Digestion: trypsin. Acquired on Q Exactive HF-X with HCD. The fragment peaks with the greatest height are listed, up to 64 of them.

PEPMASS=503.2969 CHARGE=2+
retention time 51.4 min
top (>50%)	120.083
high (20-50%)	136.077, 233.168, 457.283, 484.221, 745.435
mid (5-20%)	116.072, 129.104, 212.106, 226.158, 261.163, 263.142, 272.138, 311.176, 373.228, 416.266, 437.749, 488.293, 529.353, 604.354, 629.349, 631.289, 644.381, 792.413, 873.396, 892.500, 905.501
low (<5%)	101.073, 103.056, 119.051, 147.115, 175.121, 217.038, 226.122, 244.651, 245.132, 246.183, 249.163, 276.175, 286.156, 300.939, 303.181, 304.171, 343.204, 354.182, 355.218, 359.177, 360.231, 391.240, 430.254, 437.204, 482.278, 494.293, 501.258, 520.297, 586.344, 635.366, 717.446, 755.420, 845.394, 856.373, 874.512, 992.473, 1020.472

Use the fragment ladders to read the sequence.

The precursor appears at m/z 503.2969 with charge 2+; its neutral mass is 1004.579 Da.

We read the y series from the C-terminus, starting from water plus a proton (19.018):
y1 175.121: +156.103 = R
y2 303.181: +128.060 = Q
y3 416.266: +113.085 = L/I
y4 529.353: +113.087 = L/I
y5 644.381: +115.028 = D
y6 745.435: +101.054 = T
y7 892.500: +147.065 = F
Whole peptide (MH+) minus the last y ion: 113.09 = L/I

Peptide match LFTDLIQR; calc. mass 1004.565 Da. Note that the steps do not separate L from I.

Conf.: near certain, 99%
Matched peaks: immonium F (120.08); y6 (745.44); a2 (233.17); y4 (529.35); y5 (644.38); b2 (261.16); y7 (892.50); y7-H2O 2+ (437.75); y3 (416.27); y1 (175.12); y2 (303.18); immonium Q (101.07); y2-NH3 (286.16); prec-H2O 2+ (494.29)